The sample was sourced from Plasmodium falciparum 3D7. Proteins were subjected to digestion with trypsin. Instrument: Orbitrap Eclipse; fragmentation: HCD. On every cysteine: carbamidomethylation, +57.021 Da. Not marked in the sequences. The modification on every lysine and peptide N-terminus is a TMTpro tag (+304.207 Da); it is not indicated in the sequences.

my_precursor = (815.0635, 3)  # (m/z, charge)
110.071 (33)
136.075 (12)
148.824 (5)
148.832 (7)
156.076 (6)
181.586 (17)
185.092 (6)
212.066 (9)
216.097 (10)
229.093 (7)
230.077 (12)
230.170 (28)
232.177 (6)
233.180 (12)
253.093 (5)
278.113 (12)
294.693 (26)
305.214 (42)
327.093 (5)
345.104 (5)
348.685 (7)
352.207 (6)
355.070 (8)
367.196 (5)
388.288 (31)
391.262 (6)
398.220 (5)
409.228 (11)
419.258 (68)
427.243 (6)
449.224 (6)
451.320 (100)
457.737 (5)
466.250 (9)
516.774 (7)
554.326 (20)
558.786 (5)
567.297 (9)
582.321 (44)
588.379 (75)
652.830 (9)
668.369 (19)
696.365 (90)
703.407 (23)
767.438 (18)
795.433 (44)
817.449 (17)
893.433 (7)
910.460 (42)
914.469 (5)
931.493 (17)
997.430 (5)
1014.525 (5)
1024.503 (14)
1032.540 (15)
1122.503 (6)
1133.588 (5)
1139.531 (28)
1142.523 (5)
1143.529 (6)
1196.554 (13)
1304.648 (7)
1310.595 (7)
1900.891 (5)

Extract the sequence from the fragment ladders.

Given a precursor m/z of 815.0635 and a charge of 3+, the neutral mass equals 2442.169 Da.

Reading the y ions from the C-terminus, with water plus a proton (19.018) as the start:
y1 451.320: +432.302 = K(+304.21)
y2 588.379: +137.059 = H
y3 703.407: +115.028 = D
y4 817.449: +114.042 = N
y5 931.493: +114.044 = N
y6 1032.540: +101.047 = T
y7 1133.588: +101.048 = T
y9 1304.648: +171.060 = possibly G + N (order not shown)
Remaining mass between the last y ion and MH+: 1138.53 = a gap that this step does not resolve

b-ion series, N-terminus onward, starting at 1.007 (a proton):
b1 419.258: +418.251 = N with the terminal +304.21
b2 582.321: +163.063 = Y
b3 696.365: +114.044 = N
b4 795.433: +99.068 = V
b5 910.460: +115.027 = D
b6 1024.503: +114.043 = N
b7 1139.531: +115.028 = D
b8 1196.554: +57.023 = G
b9 1310.595: +114.041 = N

NYNVDNDGNTTNNDHK is the matched peptide, and its calculated mass is 2442.166 Da.

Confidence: confident, 99%
Matched peaks:
imm. H: 110.071
imm. Y: 136.075
internal NT: 216.097
internal NN: 229.093
internal DN: 230.077
internal DH: 253.093
internal YN: 278.113
y2++: 294.693
cleaved tag: 305.214
internal DND: 345.104
y3++: 352.207
a1: 391.262
y4++: 409.228
b1: 419.258
y1: 451.320
y5-NH3++: 457.737
y5++: 466.250
y6++: 516.774
a2: 554.326
y7-NH3++: 558.786
y7++: 567.297
b2: 582.321
y2: 588.379
y9++: 652.830
a3: 668.369
b3: 696.365
y3: 703.407
a4: 767.438
b4: 795.433
y4: 817.449
b5-NH3: 893.433
b5: 910.460
y5-NH3: 914.469
y5: 931.493
y6-H2O: 1014.525
b6: 1024.503
y6: 1032.540
b7-NH3: 1122.503
y7: 1133.588
b7: 1139.531
b8: 1196.554
y9: 1304.648
b9: 1310.595